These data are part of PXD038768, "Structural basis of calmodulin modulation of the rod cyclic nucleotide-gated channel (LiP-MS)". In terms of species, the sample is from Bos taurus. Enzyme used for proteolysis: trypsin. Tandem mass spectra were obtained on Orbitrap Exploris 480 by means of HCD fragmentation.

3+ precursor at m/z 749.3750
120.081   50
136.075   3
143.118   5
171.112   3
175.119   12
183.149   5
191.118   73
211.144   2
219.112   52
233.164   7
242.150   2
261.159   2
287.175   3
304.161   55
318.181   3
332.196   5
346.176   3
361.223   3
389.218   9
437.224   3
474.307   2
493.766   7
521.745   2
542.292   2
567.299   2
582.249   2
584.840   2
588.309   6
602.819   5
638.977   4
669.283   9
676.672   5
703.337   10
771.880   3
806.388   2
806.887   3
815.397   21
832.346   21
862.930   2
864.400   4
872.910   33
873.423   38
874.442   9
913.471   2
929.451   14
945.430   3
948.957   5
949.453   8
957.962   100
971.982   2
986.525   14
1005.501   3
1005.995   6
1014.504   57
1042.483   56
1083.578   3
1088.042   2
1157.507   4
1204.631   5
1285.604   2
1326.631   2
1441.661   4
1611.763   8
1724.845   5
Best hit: AFLGIDSTRKDPIYSYDER 0.99
Mass error: +0.7 ppm | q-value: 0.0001 | Organism: Bos taurus | Measured neutral mass: 2245.103 Da | Order not fixed by the main ion series: T8-R9, Y16-D17
Peak identities:
120.081   50 [Imm-F]
136.075   3 [Imm-Y]
143.118   5 [internal LG-CO]
171.112   3 [internal LG]
175.119   12 [y1]
183.149   5 [internal PI-CO]
191.118   73 [a2]
211.144   2 [internal PI]
219.112   52 [b2]
233.164   7 [internal FL-CO]
242.150   2 [unassigned]
261.159   2 [internal FL]
287.175   3 [unassigned]
304.161   55 [y2]
318.181   3 [internal FLG]
332.196   5 [b3]
346.176   3 [unassigned]
361.223   3 [a4]
389.218   9 [b4]
437.224   3 [unassigned]
474.307   2 [unassigned]
493.766   7 [unassigned]
521.745   2 [y8^2]
542.292   2 [unassigned]
567.299   2 [unassigned]
582.249   2 [y4]
584.840   2 [unassigned]
588.309   6 [unassigned]
602.819   5 [b11^2]
638.977   4 [y16^3]
669.283   9 [y5]
676.672   5 [y17^3]
703.337   10 [unassigned]
771.880   3 [y12^2]
806.388   2 [y13-H2O^2]
806.887   3 [y13-NH3^2]
815.397   21 [y13^2]
832.346   21 [y6]
862.930   2 [unassigned]
864.400   4 [y14-NH3^2]
872.910   33 [y14^2]
873.423   38 [unassigned]
874.442   9 [unassigned]
913.471   2 [unassigned]
929.451   14 [y15^2]
945.430   3 [y7]
948.957   5 [y16-H2O^2]
949.453   8 [y16-NH3^2]
957.962   100 [y16^2]
971.982   2 [b17^2]
986.525   14 [unassigned]
1005.501   3 [y17-H2O^2]
1005.995   6 [y17-NH3^2]
1014.504   57 [y17^2]
1042.483   56 [y8]
1083.578   3 [unassigned]
1088.042   2 [y18^2]
1157.507   4 [y9]
1204.631   5 [b11]
1285.604   2 [y10]
1326.631   2 [unassigned]
1441.661   4 [unassigned]
1611.763   8 [y13-H2O]
1724.845   5 [unassigned]